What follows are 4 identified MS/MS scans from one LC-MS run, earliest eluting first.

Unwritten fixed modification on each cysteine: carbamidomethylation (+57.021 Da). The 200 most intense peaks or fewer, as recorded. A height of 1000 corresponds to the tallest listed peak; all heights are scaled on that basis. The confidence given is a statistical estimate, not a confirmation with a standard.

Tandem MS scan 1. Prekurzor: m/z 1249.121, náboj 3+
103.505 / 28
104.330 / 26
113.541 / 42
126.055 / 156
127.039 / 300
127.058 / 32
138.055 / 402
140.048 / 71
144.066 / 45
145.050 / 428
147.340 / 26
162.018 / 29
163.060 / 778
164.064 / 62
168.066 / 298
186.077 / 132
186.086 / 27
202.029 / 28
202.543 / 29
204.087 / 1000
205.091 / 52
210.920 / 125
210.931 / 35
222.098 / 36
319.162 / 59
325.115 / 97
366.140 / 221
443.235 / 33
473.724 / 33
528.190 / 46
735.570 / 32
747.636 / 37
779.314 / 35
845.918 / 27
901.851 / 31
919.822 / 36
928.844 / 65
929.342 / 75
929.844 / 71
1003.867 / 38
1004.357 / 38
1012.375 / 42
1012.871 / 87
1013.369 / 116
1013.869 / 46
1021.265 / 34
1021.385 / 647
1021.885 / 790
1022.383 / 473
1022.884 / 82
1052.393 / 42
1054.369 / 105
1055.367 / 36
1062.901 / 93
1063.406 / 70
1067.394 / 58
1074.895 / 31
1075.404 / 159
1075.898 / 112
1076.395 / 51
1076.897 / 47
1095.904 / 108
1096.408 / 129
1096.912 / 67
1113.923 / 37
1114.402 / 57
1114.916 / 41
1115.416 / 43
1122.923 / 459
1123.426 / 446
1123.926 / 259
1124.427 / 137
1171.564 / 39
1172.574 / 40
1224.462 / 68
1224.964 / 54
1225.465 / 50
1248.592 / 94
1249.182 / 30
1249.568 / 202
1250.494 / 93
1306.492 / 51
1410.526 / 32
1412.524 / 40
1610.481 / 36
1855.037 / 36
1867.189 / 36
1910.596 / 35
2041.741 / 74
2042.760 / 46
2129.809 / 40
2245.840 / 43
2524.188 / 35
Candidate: N(+1702.58)ATGQCCPVCDCYHDGK via the M+1 peak (confidence 0.90)
Peak assignments: ox HexNAc = 204.087 | Y0^2 isotope = 1021.885 | Y0^2 = 1021.385 | Y0^2 2nd isotope = 1022.383 | Y1^2 = 1122.923 | Y1^2 isotope = 1123.426 | ox HexNAc fragment = 138.055 | ox HexNAc-2H2O = 168.066 | Y1^2 2nd isotope = 1123.926 | ox HexHexNAc = 366.140 | Y1^2 3rd isotope = 1124.427 | ox HexNAc-H2O = 186.077 | y8 = 1054.369 | Y0^2 3rd isotope = 1022.884 | y15^2 isotope = 929.342 | Y0 = 2041.741 | y15^2 2nd isotope = 929.844 | Y2^2 = 1224.462 | y15^2 = 928.844 | y3 = 319.162 | Y2^2 isotope = 1224.964 | ox HexNAc isotope = 205.091 | Y2^2 2nd isotope = 1225.465 | ox Hex2HexNAc = 528.190 | Y0 isotope = 2042.760 | ox HexNAc fragment = 144.066 | y8 isotope = 1055.367 | b15^2 = 919.822 | y6 = 779.314 | y11 = 1410.526 | b2 = 186.086

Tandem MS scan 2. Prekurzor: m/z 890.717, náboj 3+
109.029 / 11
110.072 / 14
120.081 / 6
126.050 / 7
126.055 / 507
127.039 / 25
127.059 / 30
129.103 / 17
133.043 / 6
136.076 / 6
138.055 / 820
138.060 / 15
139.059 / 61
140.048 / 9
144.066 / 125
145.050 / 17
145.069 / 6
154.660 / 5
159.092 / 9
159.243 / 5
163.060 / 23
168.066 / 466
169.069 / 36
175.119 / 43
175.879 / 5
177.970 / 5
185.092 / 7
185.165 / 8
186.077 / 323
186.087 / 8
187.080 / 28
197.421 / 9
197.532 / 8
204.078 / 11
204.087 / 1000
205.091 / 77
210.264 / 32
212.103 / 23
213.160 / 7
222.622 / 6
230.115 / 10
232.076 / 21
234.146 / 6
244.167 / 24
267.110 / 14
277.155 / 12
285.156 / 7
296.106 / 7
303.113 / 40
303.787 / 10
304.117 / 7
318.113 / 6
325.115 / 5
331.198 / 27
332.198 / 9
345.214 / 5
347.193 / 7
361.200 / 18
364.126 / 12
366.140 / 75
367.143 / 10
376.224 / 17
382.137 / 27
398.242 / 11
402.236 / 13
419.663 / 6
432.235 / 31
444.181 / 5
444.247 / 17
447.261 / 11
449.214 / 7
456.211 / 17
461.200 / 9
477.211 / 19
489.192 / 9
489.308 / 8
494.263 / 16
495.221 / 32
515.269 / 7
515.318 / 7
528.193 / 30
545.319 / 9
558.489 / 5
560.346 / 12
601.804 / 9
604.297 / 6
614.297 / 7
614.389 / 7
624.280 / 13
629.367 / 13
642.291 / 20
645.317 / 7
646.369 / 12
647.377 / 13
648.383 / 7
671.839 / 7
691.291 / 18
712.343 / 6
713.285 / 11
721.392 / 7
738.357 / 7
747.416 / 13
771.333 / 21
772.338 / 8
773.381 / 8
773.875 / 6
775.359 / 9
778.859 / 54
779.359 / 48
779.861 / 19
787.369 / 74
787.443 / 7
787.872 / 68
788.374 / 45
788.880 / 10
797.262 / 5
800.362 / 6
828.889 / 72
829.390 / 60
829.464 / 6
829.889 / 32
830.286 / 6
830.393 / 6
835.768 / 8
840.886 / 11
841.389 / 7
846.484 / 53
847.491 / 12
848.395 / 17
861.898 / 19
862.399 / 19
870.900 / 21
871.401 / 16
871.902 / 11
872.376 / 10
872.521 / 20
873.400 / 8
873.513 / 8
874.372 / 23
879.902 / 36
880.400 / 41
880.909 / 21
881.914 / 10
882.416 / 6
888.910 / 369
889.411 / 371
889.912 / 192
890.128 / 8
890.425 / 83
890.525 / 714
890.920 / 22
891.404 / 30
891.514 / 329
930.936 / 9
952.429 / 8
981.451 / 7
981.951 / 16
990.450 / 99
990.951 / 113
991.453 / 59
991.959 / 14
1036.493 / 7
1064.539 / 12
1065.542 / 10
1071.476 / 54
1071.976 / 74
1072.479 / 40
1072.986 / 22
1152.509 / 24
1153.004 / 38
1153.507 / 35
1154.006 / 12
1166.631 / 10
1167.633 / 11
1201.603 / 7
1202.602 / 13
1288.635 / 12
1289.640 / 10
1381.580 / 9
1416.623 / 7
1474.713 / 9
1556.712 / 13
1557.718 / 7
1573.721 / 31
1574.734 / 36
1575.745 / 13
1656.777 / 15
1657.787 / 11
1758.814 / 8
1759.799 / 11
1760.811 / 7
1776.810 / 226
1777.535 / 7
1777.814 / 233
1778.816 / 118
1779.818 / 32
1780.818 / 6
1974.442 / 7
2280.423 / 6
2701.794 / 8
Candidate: ACAWSHN(+1095.40)TTLAWR via the M+1 peak (confidence 0.90)
Peak assignments: ox HexNAc = 204.087 | ox HexNAc fragment = 138.055 | ox HexNAc-2H2O = 168.066 | Y1^2 isotope = 889.411 | Y1^2 = 888.910 | ox HexNAc-H2O = 186.077 | Y1 isotope = 1777.814 | Y1 = 1776.810 | Y1^2 2nd isotope = 889.912 | ox HexNAc fragment = 144.066 | Y1 2nd isotope = 1778.816 | Y2^2 isotope = 990.951 | Y2^2 = 990.450 | ox HexNAc isotope = 205.091 | ox HexHexNAc = 366.140 | Y0^2 = 787.369 | Y3^2 isotope = 1071.976 | Y0^2 isotope = 787.872 | ox HexNAc fragment isotope = 139.059 | Y2^2 2nd isotope = 991.453 | Y3^2 = 1071.476 | Y0^2 2nd isotope = 788.374 | y1 = 175.119 | Y3^2 2nd isotope = 1072.479 | b3 = 303.113 | Y4^2 isotope = 1153.004 | ox HexNAc-2H2O isotope = 169.069 | Y4^2 2nd isotope = 1153.507 | Y1 3rd isotope = 1779.818 | y3 = 432.235 | ox Hex2HexNAc = 528.193 | ox HexNAc-H2O isotope = 187.080 | Y4^2 = 1152.509 | Y3^2 3rd isotope = 1072.986 | b2 = 232.076 | y2 = 361.200 | Y2^2 3rd isotope = 991.959 | imm H = 110.072 | y5 isotope = 647.377 | y6 = 747.416 | y5 = 646.369 | Y4^2 3rd isotope = 1154.006 | a2 = 204.078 | b6 = 713.285 | ox HexHexNAc isotope = 367.143 | Y0^2 3rd isotope = 788.880 | y5 2nd isotope = 648.383 | b3 isotope = 304.117 | imm C(cam) = 133.043 | ox HexNAc fragment isotope = 145.069

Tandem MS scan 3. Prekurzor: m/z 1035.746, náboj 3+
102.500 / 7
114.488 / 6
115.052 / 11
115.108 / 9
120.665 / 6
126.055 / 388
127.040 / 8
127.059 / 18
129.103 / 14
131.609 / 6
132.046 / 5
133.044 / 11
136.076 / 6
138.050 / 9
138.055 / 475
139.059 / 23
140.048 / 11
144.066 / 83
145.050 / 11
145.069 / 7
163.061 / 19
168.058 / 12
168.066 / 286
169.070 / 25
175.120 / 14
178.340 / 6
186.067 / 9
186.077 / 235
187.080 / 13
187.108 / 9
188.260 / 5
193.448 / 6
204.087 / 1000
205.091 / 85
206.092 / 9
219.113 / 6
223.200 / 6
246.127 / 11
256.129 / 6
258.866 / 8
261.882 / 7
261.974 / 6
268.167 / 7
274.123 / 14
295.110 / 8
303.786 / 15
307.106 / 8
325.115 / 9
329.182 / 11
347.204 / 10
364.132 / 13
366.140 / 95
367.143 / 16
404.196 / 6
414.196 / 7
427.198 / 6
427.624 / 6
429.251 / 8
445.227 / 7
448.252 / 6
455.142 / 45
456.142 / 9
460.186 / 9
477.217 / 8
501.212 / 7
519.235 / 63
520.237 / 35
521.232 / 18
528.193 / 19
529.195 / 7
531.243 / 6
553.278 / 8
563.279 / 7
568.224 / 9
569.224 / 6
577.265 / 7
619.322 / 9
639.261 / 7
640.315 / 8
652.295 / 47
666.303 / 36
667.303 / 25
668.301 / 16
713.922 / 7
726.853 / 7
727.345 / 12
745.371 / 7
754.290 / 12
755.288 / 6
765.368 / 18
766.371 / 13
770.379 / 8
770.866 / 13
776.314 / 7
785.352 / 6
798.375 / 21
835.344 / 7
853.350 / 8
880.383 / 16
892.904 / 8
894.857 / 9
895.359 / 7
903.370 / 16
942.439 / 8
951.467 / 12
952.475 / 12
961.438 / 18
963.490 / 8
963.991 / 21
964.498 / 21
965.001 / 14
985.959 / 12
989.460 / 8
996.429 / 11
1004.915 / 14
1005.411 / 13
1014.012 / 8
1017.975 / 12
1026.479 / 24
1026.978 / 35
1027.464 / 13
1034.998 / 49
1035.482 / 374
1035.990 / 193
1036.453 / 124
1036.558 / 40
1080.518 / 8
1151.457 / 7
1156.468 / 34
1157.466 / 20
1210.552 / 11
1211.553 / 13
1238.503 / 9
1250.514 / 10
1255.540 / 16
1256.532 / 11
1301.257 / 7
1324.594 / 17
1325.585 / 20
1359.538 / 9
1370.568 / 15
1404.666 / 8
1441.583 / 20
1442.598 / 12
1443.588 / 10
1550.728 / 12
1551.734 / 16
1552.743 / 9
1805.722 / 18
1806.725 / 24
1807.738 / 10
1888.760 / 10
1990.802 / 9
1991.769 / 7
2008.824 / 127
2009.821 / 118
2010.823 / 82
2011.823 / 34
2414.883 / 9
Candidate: YMCIADVCACN(+1298.48)TTAR via the M+1 peak (confidence 0.90)
Peak assignments: ox HexNAc = 204.087 | ox HexNAc fragment = 138.055 | ox HexNAc-2H2O = 168.066 | ox HexNAc-H2O = 186.077 | Y1 = 2008.824 | Y1 isotope = 2009.821 | ox HexHexNAc = 366.140 | ox HexNAc isotope = 205.091 | ox HexNAc fragment = 144.066 | Y1 2nd isotope = 2010.823 | b3 = 455.142 | Y1 3rd isotope = 2011.823 | ox HexNAc-2H2O isotope = 169.070 | Y0 isotope = 1806.725 | ox HexNAc fragment isotope = 139.059 | ox Hex2HexNAc = 528.193 | Y0 = 1805.722 | ox HexHexNAc isotope = 367.143 | Y0^2 = 903.370 | y1 = 175.120 | Y1^2 = 1004.915 | internal-CI = 274.123 | ox HexNAc-H2O isotope = 187.080 | Y1^2 isotope = 1005.411 | b6 = 754.290 | internal-CI-CO = 246.127 | imm C(cam) = 133.044 | Y0 2nd isotope = 1807.738 | ox HexNAc 2nd isotope = 206.092 | b3 isotope = 456.142 | internal-CIAD = 460.186 | ox Hex2HexNAc isotope = 529.195 | ox HexNAc fragment isotope = 145.069 | b6 isotope = 755.288

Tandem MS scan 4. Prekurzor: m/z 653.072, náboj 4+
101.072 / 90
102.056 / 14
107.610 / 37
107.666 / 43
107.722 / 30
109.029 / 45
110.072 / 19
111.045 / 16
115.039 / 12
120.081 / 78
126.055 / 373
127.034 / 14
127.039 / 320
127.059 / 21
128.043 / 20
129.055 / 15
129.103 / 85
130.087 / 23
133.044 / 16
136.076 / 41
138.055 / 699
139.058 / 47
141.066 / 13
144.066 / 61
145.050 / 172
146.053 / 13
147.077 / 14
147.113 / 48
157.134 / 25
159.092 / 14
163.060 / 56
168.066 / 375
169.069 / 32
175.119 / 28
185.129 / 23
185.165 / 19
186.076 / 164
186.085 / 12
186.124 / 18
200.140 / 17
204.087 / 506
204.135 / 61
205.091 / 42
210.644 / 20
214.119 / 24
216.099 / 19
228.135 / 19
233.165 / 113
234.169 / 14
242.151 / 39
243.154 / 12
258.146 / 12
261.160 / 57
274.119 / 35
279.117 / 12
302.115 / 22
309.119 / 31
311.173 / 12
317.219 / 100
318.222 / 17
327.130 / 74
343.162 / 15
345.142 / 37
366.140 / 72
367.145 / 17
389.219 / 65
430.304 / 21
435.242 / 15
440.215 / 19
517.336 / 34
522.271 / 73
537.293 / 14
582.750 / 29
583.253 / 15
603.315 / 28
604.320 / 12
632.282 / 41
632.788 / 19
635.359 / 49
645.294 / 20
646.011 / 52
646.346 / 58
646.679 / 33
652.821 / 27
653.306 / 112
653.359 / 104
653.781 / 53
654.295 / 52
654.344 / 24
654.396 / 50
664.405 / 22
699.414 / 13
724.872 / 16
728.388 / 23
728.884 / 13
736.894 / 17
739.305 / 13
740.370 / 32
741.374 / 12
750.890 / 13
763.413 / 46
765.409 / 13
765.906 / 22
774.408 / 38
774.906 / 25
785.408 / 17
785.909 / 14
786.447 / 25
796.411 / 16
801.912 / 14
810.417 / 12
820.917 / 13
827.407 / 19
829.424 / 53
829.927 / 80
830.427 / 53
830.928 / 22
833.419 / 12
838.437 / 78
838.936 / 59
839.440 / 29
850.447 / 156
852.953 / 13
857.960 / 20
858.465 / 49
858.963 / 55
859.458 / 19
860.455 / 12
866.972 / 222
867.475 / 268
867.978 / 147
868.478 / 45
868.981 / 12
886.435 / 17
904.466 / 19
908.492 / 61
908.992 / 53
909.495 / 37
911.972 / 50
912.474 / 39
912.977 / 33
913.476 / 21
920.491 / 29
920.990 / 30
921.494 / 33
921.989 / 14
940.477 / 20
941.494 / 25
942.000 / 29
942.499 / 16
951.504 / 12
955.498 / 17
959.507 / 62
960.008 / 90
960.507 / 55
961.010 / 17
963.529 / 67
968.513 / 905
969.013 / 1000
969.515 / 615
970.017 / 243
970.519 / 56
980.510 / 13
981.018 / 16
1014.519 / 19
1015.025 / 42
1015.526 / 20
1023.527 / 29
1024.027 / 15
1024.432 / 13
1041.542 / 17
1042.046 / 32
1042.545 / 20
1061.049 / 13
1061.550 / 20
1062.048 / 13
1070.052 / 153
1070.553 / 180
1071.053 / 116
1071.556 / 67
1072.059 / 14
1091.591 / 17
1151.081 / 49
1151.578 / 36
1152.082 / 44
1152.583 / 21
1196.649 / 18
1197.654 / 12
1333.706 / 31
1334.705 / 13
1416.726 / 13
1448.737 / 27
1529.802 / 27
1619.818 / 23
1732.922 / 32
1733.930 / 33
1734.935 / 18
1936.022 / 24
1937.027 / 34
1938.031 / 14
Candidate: LFQVDHSKN(+876.32)FSILGK (confidence 0.90)
Peak assignments: Y1^2 isotope = 969.013 | Y1^2 = 968.513 | ox HexNAc fragment = 138.055 | Y1^2 2nd isotope = 969.515 | ox HexNAc = 204.087 | ox HexNAc-2H2O = 168.066 | Y0^2 isotope = 867.475 | Y1^2 3rd isotope = 970.017 | Y0^2 = 866.972 | Y2^2 isotope = 1070.553 | ox HexNAc-H2O = 186.076 | Y2^2 = 1070.052 | Y0^2 2nd isotope = 867.978 | Y2^2 2nd isotope = 1071.053 | a2 = 233.165 | y3 = 317.219 | imm Q = 101.072 | y1-H2O = 129.103 | imm F = 120.081 | ox HexHexNAc = 366.140 | Y2^2 3rd isotope = 1071.556 | b3 = 389.219 | ox HexNAc fragment = 144.066 | y2 = 204.135 | Y1^3 isotope = 646.346 | b2 = 261.160 | Y1^3 = 646.011 | Y3^2 = 1151.081 | y1 = 147.113 | ox HexNAc fragment isotope = 139.058 | Y0^2 3rd isotope = 868.478 | Y3^2 2nd isotope = 1152.082 | ox HexNAc isotope = 205.091 | Y3^2 isotope = 1151.578 | y5 = 517.336 | Y1 isotope = 1937.027 | Y1^3 2nd isotope = 646.679 | b6 = 740.370 | ox HexNAc-2H2O isotope = 169.069 | Y1+Fuc^2 isotope = 1042.046 | b5 = 603.315 | b13 = 1529.802 | Y1 = 1936.022 | y13-NH3^2 = 728.388 | y1-NH3 = 130.087 | y6 = 664.405 | y4 = 430.304 | Y3^2 3rd isotope = 1152.583 | Y1+Fuc^2 2nd isotope = 1042.545 | imm H = 110.072 | b7 = 827.407 | internal-QV = 228.135 | y2-H2O = 186.124 | y3 isotope = 318.222 | b14-NH3^2 = 785.408 | y13^2 = 736.894 | ox HexHexNAc isotope = 367.145 | internal-QV-CO = 200.140 | b8 = 955.498 | Y1+Fuc^2 = 1041.542 | internal-QVD = 343.162 | a2 isotope = 234.169 | b14-NH3^2 isotope = 785.909 | Y1 2nd isotope = 1938.031 | y13-NH3^2 isotope = 728.884 | b6 isotope = 741.374 | b5 isotope = 604.320

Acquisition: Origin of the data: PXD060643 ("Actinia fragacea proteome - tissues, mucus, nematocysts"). Sample from Actinia fragacea. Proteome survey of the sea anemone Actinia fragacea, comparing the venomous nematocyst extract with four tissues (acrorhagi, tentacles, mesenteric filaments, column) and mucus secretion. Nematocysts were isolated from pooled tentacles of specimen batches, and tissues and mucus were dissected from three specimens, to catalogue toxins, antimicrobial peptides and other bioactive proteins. Experimental condition: extract: SDT buffer protein extract, trypsin digest. The digesting enzyme was trypsin. Which instrument and fragmentation? Q Exactive HF and HCD.